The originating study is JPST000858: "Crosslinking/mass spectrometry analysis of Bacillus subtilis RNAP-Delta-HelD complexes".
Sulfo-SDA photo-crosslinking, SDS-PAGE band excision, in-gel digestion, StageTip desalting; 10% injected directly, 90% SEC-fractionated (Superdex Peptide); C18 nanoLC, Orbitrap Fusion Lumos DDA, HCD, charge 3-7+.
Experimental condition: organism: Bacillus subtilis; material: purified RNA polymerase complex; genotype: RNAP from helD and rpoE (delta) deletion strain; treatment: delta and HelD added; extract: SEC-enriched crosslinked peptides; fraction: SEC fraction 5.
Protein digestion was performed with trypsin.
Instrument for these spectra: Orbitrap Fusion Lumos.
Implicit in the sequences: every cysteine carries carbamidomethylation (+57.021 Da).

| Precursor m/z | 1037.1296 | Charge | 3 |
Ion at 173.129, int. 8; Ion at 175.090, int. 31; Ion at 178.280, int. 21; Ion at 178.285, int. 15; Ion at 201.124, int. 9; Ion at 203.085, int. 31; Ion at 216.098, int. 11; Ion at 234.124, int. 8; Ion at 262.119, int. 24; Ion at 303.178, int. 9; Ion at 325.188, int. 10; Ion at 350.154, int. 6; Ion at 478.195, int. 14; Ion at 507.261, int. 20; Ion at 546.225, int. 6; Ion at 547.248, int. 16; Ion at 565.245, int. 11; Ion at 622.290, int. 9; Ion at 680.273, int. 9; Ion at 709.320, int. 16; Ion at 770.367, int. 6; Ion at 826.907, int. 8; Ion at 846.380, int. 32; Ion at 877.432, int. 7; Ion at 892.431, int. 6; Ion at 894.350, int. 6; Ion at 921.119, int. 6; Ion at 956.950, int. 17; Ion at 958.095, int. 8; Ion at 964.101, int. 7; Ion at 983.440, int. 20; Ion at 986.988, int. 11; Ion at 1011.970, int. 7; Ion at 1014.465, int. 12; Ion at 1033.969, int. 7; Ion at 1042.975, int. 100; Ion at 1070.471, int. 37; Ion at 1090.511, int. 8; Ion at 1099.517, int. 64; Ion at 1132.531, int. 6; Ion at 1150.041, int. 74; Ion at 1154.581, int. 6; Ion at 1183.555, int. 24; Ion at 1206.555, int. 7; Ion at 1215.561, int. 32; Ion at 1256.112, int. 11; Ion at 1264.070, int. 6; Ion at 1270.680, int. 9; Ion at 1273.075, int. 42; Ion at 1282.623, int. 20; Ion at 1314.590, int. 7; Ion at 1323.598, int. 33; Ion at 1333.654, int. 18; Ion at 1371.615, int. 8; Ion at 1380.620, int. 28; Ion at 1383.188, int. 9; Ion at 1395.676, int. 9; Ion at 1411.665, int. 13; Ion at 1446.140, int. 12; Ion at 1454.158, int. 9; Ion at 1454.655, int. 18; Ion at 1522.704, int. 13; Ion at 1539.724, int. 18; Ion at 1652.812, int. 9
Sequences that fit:
1. AMFNTDMTIGDEMLQEVLSHHSDTQMK | near certain, 99%
Modified residues: none
Formula: C129H205N35O46S4
Calculated mass: 3108.3661 Da
Mass error: +0.3 ppm
Matched intensity: 81%
Cleavages seen: 22 of 26
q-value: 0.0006
Neutral mass: 3108.367 Da
Order not fixed by the main ion series: A1-M2, T24-K27
Peak assignments: y4 = 507.261, y5 = 622.290, y6 = 709.320, y7 = 846.380, y8 = 983.440, y9 = 1070.471, y10 = 1183.555, y11 = 1282.623, y12 = 1411.665, y13 = 1539.724, y13++ = 770.367, y14 = 1652.812, y14++ = 826.907, y15++ = 892.431, y16++ = 956.950, y17++ = 1014.465, y18++ = 1042.975, y19++ = 1099.517, y20++ = 1150.041, y21++ = 1215.561, y22++ = 1273.075, y23++ = 1323.598, y24++ = 1380.620, y25++ = 1454.158, b2 = 203.085, b3 = 350.154, b5 = 565.245, b6 = 680.273, y13-NH3 = 1522.704, y18-H2O++ = 1033.969, y19-H2O++ = 1090.511, y21-H2O++ = 1206.555, y22-H2O++ = 1264.070, y23-H2O++ = 1314.590, y24-H2O++ = 1371.615, b8-H2O = 894.350, a2 = 175.090, LS-CO internal = 173.129, LS internal = 201.124, NT internal = 216.098, FN-CO internal = 234.124, FN internal = 262.119, FNTD internal = 478.195, y25++ 13C = 1454.655